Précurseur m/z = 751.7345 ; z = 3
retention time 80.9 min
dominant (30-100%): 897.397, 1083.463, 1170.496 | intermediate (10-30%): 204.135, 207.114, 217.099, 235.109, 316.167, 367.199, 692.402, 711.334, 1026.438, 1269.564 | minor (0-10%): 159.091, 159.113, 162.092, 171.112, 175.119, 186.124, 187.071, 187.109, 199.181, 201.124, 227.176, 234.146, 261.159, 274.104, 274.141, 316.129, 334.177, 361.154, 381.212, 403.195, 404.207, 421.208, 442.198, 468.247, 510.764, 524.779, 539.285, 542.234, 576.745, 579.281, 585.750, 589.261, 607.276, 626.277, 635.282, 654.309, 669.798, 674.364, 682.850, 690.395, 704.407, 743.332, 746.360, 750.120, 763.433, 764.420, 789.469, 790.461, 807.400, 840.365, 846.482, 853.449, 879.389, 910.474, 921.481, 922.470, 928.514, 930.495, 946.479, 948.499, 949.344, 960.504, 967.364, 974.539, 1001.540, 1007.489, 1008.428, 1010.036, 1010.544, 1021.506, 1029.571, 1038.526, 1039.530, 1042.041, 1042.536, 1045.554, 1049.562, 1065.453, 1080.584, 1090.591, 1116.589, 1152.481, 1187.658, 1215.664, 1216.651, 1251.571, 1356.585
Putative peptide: GLYTLRPEWVQM[+15.9949]APTLFSK
Probability: 99%
Also possible: n/a
Modifications: oxidation on M12 | Calculated mass: 2252.1664 Da | Mass error: +6.8 ppm | Share of listed intensity explained: 20% | Species: Homo sapiens | Neutral mass: 2252.182 Da
Peak labels: 159.09 is imm W; 171.11 is b2; 234.15 is y2; 316.17 is b3-H2O; 334.18 is b3; 381.21 is y3; 510.76 is y9-H2O^2+; 692.40 is y6; 704.41 is b6; 763.43 is y7; 853.45 is y14^2+; 910.47 is y8; 928.51 is y16-CH4SO^2+; 930.50 is b8; 960.50 is y16^2+; 974.54 is y9-CH4SO; 1010.04 is y17-CH4SO^2+; 1010.54 is y17-CH4SO^2+ 13C; 1021.51 is y9-NH3; 1038.53 is y9; 1039.53 is y9 13C; 1042.04 is y17^2+; 1042.54 is y17^2+ 13C; 1116.59 is b9; 1187.66 is a10; 1215.66 is b10
Probably co-isolated: FSVSGEGEGDATYGK, 2+, precursor 752.34. Ions: 204.14 is y2; 235.11 is b2; 367.20 is y3; 421.21 is b4; 468.25 is y4; 539.29 is y5; 607.28 is b6; 654.31 is y6; 711.33 is y7; 897.40 is y9; 1026.44 is y10; 1083.46 is y11; 1170.50 is y12; 1269.56 is y13; 1356.59 is y14

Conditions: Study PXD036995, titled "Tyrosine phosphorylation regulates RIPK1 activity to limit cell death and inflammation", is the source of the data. Sampled organism(s): Homo sapiens. Sample details: strain: HEK293T; material: cells; genotype: overexpression of Flag-tagged human RIPK1; treatment: anti-Flag pull-down of Flag-RIPK1; extract: anti-Flag immunoprecipitate, in-gel tryptic digest. The peptides come from proteins digested with trypsin. MS instrument: Orbitrap Fusion | fragmentation: HCD.